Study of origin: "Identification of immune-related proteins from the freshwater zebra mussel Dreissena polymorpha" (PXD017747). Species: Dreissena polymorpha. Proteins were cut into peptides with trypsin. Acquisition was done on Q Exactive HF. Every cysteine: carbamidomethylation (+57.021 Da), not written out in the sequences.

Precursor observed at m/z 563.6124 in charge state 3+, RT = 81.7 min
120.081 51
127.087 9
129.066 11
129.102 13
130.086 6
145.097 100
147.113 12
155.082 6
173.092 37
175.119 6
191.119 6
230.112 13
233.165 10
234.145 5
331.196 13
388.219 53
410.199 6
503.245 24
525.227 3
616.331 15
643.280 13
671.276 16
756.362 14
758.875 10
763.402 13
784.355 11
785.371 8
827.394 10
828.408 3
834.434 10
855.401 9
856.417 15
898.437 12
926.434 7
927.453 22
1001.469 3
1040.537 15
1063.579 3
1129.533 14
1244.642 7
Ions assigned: no ion series assigned
Proposed peptide: unassigned
Precursor neutral mass: 1687.815 Da